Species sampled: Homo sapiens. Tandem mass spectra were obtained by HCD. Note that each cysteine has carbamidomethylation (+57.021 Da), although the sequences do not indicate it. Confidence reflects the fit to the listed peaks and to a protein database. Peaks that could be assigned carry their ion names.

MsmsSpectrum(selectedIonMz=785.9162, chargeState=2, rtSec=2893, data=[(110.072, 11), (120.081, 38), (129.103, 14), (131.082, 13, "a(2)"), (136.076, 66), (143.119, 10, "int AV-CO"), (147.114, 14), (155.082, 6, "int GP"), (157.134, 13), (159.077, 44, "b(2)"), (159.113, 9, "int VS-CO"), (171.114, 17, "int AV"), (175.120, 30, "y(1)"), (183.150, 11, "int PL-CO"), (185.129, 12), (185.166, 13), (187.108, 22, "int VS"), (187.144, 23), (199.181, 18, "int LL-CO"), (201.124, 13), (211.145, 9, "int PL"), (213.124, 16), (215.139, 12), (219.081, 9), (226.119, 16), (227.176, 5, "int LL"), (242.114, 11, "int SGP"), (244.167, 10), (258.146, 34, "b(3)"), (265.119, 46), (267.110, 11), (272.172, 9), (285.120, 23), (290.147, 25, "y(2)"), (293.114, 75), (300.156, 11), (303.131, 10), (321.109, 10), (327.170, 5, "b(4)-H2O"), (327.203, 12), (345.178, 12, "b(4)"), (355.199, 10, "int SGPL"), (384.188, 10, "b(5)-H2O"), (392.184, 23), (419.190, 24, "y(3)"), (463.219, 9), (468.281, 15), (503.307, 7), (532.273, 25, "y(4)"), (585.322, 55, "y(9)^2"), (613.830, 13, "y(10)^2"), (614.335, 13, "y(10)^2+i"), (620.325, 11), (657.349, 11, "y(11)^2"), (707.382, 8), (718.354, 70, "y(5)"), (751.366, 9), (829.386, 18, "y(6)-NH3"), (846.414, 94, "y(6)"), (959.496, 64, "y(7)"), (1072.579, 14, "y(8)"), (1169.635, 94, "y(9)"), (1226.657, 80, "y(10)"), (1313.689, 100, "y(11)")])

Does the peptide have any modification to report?
No.

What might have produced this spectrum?
SAVSGPLLQWLEDR
Confidence: 99%

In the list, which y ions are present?
y1, y2, y3, y4, y5, y6, y7, y8, y9, y10 and y11.

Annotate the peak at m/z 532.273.
The annotation at m/z 532.273 is y(4), which stands for the last 4 residues (LEDR), charge 1+.

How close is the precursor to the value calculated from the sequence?
Against the calculated m/z of 785.9148, the error is +1.7 ppm.